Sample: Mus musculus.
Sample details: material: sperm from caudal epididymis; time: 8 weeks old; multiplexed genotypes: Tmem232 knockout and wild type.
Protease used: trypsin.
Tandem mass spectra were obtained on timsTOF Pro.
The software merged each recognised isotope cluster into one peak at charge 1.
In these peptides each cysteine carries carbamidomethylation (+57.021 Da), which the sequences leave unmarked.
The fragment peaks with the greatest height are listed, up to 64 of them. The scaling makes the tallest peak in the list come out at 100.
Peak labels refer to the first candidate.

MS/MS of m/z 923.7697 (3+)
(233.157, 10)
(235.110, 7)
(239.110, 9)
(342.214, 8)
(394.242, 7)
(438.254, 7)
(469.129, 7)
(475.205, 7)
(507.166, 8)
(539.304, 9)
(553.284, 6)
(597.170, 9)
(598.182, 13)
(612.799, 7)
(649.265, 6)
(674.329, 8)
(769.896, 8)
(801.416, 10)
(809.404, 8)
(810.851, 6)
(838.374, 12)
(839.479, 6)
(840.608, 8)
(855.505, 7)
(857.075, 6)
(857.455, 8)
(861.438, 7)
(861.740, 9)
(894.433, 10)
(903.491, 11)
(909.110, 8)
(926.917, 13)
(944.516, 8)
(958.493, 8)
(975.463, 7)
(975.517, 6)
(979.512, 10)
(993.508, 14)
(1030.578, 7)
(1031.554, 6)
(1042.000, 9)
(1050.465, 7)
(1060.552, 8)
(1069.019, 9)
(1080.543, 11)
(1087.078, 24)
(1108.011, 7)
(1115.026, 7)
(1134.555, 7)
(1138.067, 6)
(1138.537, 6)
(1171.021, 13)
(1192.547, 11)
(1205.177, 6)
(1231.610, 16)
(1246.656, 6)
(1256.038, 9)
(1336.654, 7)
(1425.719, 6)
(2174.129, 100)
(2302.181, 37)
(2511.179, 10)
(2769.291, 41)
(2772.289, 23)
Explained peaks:
m/z 1030.578: y11
m/z 1087.078: y23(2+)
m/z 2302.181: y24
m/z 1231.610: y25(2+)
m/z 597.170: b4
Rank 1: FCCEPAGGLTSLTEPPKGPGFGVQAGL with a sodium ion in place of a proton (+21.982 Da); the site is not settled
Conf.: 0.40
Close rivals: none found
Observed mass: 2768.287 Da